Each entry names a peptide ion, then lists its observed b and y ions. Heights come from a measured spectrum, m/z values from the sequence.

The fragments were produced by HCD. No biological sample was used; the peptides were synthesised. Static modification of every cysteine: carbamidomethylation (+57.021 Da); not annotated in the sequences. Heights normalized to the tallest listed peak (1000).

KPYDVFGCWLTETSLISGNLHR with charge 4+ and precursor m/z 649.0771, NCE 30
[
mass=175.119, abundance=237, annotation=y1
mass=312.178, abundance=98, annotation=y2
mass=398.725, abundance=78, annotation=y7^2
mass=425.262, abundance=70, annotation=y3
mass=443.237, abundance=64, annotation=y12^3
mass=455.267, abundance=59, annotation=y8^2
mass=498.783, abundance=116, annotation=y9^2
mass=539.305, abundance=58, annotation=y4
mass=549.307, abundance=347, annotation=y10^2
mass=577.260, abundance=109, annotation=b9^2
mass=596.326, abundance=271, annotation=y5
mass=603.314, abundance=249, annotation=b5
mass=613.828, abundance=201, annotation=y11^2
mass=664.352, abundance=923, annotation=y12^2
mass=683.358, abundance=1000, annotation=y6
mass=720.894, abundance=474, annotation=y13^2
mass=750.382, abundance=143, annotation=b6
mass=796.442, abundance=528, annotation=y7
mass=807.404, abundance=309, annotation=b7
mass=813.934, abundance=174, annotation=y14^2
mass=909.526, abundance=178, annotation=y8
mass=967.434, abundance=454, annotation=b8
mass=996.559, abundance=222, annotation=y9
mass=1097.606, abundance=183, annotation=y10
mass=1153.514, abundance=265, annotation=b9
]

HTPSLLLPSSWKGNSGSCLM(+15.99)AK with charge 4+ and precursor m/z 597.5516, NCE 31
[
mass=147.113, abundance=202, annotation=y1
mass=218.150, abundance=41, annotation=y2
mass=239.114, abundance=174, annotation=b2
mass=325.187, abundance=114, annotation=b6^2
mass=365.185, abundance=58, annotation=y3
mass=423.199, abundance=46, annotation=b4
mass=536.283, abundance=528, annotation=b5
mass=542.585, abundance=672, annotation=y15^3
mass=584.776, abundance=101, annotation=y11^2
mass=649.367, abundance=834, annotation=b6
mass=721.332, abundance=172, annotation=y13^2
mass=725.332, abundance=30, annotation=y6
mass=762.451, abundance=214, annotation=b7
mass=764.848, abundance=289, annotation=y14^2
mass=803.423, abundance=86, annotation=b15^2
mass=813.374, abundance=1000, annotation=y15^2
mass=1040.450, abundance=133, annotation=y10
]

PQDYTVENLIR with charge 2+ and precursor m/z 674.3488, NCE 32
[
mass=175.119, abundance=521, annotation=y1
mass=226.119, abundance=836, annotation=b2
mass=288.203, abundance=48, annotation=y2
mass=341.146, abundance=561, annotation=b3
mass=401.287, abundance=29, annotation=y3
mass=504.209, abundance=111, annotation=b4
mass=515.330, abundance=178, annotation=y4
mass=625.822, abundance=52, annotation=y10^2
mass=644.373, abundance=334, annotation=y5
mass=743.441, abundance=291, annotation=y6
mass=844.489, abundance=500, annotation=y7
mass=1007.552, abundance=465, annotation=y8
mass=1122.579, abundance=1000, annotation=y9
mass=1250.638, abundance=290, annotation=y10
]

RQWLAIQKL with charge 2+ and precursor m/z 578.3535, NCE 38
[
mass=132.102, abundance=19, annotation=y1
mass=260.197, abundance=287, annotation=y2
mass=285.167, abundance=41, annotation=b2
mass=292.669, abundance=42, annotation=b4^2
mass=328.187, abundance=29, annotation=b5^2
mass=384.729, abundance=3, annotation=b6^2
mass=388.255, abundance=20, annotation=y3
mass=471.246, abundance=104, annotation=b3
mass=501.340, abundance=7, annotation=y4
mass=512.806, abundance=2, annotation=b8^2
mass=572.377, abundance=6, annotation=y5
mass=584.330, abundance=256, annotation=b4
mass=655.367, abundance=1000, annotation=b5
mass=685.461, abundance=2, annotation=y6
mass=768.452, abundance=499, annotation=b6
mass=896.510, abundance=312, annotation=b7
mass=1024.605, abundance=19, annotation=b8
]

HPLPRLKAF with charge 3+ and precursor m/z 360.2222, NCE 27
[
mass=166.086, abundance=533, annotation=y1
mass=235.119, abundance=125, annotation=b2
mass=237.123, abundance=90, annotation=y2
mass=301.182, abundance=25, annotation=b5^2
mass=348.203, abundance=34, annotation=b3
mass=357.724, abundance=21, annotation=b6^2
mass=366.232, abundance=122, annotation=y6^2
mass=421.772, abundance=130, annotation=b7^2
mass=422.774, abundance=71, annotation=y7^2
mass=457.290, abundance=235, annotation=b8^2
mass=471.300, abundance=690, annotation=y8^2
mass=714.441, abundance=40, annotation=b6
mass=731.456, abundance=1000, annotation=y6
mass=844.540, abundance=93, annotation=y7
]

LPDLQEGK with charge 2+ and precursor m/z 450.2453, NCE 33
[
mass=147.113, abundance=145, annotation=y1
mass=204.134, abundance=130, annotation=y2
mass=211.144, abundance=88, annotation=b2
mass=326.171, abundance=71, annotation=b3
mass=333.177, abundance=62, annotation=y3
mass=393.703, abundance=1000, annotation=y7^2
mass=461.235, abundance=77, annotation=y4
mass=574.320, abundance=193, annotation=y5
mass=689.346, abundance=409, annotation=y6
mass=786.399, abundance=398, annotation=y7
]